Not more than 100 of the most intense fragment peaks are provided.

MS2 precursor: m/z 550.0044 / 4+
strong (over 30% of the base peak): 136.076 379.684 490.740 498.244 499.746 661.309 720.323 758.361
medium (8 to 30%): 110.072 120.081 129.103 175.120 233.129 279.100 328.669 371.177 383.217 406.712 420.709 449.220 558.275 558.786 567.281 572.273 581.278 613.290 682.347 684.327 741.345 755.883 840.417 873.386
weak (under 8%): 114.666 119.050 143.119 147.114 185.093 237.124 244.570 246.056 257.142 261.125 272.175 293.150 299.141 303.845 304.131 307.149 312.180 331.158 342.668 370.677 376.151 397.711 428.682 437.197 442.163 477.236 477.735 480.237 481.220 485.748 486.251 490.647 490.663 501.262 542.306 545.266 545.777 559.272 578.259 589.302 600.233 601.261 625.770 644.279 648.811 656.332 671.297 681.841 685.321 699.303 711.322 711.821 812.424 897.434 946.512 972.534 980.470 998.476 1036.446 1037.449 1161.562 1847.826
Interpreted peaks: y1 +R = 175.120, y2 +H = 312.180, y3 +A = 383.217, y4 +D = 498.244, y5 +Y = 661.309, y5++ = 331.158, y6 +P = 758.361, y6++ = 379.684, y7 +D = 873.386, y7++ = 437.197, y8 +Y = 1036.446, b5 = 613.290, b5++ = 307.149, b6 +A = 684.327, b6++ = 342.668, b7 +G = 741.345, b7++ = 371.177, b8 +V = 840.417, b8++ = 420.709, b9 +G = 897.434, b9++ = 449.220, b10 +T = 998.476, b10++ = 499.746, b11 +Y = 1161.562, b11++ = 581.278, b13++ +YD = 720.323, y4-H2O = 480.237, y4-NH3 = 481.220, y5-NH3 = 644.279, y6-H2O++ = 370.677, y7-NH3++ = 428.682, b10-H2O = 980.470, b10-H2O++ = 490.740, b11-H2O++ = 572.273, b13-H2O++ = 711.322, b13-NH3++ = 711.821, a6 = 656.332, a8 = 812.424, int(PY-CO) = 233.129, int(PY) = 261.125, int(YD) = 279.100, int(YDP) = 376.151, int(YYD) = 442.163, imm. H = 110.072, imm. F = 120.081, imm. Y = 136.076, y8 isotope = 1037.449
Rank 1: FGRDHAGVGTYYDPYDAHR
Conf.: 99%
Other possibilities: -
Modifications: none; Molecular formula: C98H133N29O30; Backbone bonds with an ion: 14 of 18; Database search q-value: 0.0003; Neutral mass: 2195.988 Da; Peptide ends: one end was not made by the enzyme; Order not fixed by the main ion series: F1-H5

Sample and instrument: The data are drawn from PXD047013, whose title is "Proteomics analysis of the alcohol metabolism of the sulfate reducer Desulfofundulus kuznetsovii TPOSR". Organism: Desulfofundulus sp. TPOSR. Digestion enzyme: trypsin. These are HCD spectra acquired on Orbitrap Exploris 480.